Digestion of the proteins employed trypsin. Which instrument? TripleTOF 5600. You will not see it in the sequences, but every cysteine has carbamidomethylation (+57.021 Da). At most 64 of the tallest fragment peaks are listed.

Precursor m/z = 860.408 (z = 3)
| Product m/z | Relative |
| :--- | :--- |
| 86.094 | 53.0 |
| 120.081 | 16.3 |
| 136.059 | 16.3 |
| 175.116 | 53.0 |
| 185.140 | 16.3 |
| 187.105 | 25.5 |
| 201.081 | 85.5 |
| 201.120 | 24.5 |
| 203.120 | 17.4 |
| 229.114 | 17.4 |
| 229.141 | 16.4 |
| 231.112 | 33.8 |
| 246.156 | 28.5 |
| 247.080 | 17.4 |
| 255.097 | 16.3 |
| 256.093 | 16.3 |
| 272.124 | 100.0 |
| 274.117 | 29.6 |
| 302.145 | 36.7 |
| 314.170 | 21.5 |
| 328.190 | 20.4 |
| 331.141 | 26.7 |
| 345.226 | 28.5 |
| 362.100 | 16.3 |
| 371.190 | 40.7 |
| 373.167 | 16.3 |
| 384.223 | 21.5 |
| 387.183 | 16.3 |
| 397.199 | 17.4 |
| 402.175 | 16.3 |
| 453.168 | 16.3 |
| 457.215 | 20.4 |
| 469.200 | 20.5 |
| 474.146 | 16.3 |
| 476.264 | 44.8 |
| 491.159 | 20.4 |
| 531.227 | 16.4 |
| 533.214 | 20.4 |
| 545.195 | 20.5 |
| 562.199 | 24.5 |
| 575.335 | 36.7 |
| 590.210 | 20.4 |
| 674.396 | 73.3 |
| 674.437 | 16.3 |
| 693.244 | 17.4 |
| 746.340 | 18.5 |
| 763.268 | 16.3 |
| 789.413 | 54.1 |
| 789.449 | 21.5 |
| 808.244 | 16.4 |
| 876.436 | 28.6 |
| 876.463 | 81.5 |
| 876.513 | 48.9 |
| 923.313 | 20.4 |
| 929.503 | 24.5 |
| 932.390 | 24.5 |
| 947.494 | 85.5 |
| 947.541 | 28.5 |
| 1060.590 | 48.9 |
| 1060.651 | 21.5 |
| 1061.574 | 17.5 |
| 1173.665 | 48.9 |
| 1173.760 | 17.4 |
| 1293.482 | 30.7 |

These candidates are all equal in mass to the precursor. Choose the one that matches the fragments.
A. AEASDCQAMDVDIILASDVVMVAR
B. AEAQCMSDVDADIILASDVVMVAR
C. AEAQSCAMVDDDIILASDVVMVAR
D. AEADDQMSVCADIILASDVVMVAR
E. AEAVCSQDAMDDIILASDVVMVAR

E, peptide AEAVCSQDAMDDIILASDVVMVAR.

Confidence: 99%
Fragment matches:
175.116,y(1) +R
246.156,y(2) +A
345.226,y(3) +V
476.264,y(4) +M
575.335,y(5) +V
674.396,y(6) +V
789.413,y(7) +D
876.463,y(8) +S
947.494,y(9) +A
1060.590,y(10) +L
1173.665,y(11) +I
272.124,b(3) +AEA
371.190,b(4) +V
531.227,b(5) +C
932.390,b(9)
1293.482,b(12) +MDD
929.503,y(9)-H2O
314.170,internal-DVV
331.141,internal-AVC
362.100,internal-MDD
86.094,immonium L/I